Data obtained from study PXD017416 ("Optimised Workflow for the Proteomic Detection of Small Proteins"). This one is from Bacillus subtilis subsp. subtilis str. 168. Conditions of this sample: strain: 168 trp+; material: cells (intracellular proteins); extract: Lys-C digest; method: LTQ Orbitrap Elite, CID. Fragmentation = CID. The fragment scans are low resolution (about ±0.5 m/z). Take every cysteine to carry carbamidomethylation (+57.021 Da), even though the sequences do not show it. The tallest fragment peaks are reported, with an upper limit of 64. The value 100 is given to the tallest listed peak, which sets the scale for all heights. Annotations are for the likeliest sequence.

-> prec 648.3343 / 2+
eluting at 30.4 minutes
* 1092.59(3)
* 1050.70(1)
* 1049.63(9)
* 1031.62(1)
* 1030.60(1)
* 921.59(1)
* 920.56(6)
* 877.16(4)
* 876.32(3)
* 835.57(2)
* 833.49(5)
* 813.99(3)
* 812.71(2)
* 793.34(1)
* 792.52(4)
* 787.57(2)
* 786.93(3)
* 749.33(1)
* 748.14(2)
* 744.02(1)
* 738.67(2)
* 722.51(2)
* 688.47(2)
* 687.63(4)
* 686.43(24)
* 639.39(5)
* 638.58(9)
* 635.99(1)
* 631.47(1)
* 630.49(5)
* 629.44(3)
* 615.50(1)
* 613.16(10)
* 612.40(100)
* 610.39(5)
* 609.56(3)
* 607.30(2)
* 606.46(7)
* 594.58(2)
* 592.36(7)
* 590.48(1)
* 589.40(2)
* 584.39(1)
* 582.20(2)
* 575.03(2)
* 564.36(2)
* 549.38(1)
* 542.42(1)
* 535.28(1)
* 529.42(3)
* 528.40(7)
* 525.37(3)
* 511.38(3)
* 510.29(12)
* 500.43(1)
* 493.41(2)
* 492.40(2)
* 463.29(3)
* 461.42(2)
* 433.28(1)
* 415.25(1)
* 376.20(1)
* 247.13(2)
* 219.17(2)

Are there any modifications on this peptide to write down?
Modifications to report: none.

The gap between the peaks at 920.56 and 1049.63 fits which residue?
Taking the difference yields 129.07, in agreement with glutamate (E), residue mass 129.04.

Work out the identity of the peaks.
247.13 (b2); 463.29 (b4); 525.37 (y10++); 592.36 (b5-H2O); 610.39 (b5); 686.43 (y7); 687.63 (y7 13C); 833.49 (y8); 920.56 (y9); 921.59 (y9 13C); 1049.63 (y10); 1050.70 (y10 13C); 1092.59 (b10)

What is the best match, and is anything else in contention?
FVESFPQTGVGK
ID confidence: near certain, 99%

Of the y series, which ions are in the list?
y7, y8, y9 and y10.